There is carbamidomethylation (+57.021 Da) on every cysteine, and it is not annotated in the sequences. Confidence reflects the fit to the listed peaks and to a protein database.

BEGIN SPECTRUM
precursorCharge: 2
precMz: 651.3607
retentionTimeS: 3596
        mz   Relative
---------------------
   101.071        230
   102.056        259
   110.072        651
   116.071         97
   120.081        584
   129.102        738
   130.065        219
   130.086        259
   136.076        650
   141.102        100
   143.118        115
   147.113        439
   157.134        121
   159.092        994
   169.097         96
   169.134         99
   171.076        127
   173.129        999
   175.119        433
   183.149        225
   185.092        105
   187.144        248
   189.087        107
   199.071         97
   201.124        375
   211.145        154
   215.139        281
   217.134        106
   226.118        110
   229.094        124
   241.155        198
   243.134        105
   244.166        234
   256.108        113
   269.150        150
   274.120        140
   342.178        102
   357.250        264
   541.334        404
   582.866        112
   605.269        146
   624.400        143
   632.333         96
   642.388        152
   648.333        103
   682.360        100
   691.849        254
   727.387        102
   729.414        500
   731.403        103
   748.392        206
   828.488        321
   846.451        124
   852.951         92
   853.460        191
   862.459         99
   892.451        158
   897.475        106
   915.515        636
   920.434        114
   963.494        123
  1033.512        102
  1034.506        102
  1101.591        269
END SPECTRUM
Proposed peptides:
#1 SIWSVSTPSPIK (high)
Molecular formula: C60H96N14O18
Error: +3.2 ppm
Intensity explained: 41%
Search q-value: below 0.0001
Ion assignments: [(147.113, "y1 +K"), (357.250, "y3 +PI"), (541.334, "y5 +PS"), (642.388, "y6 +T"), (729.414, "y7 +S"), (828.488, "y8 +V"), (915.515, "y9 +S"), (1101.591, "y10 +W"), (201.124, "b2 +SI"), (129.102, "y1-H2O"), (130.086, "y1-NH3"), (173.129, "a2"), (159.092, "Imm-W")]

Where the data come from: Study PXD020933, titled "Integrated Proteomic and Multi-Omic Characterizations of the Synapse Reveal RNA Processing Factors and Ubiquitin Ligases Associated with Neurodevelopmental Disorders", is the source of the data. Species listed for the study: Homo sapiens and Mus musculus. Digestion was done with trypsin. The instrument in this experiment was Q Exactive; ions were fragmented by HCD.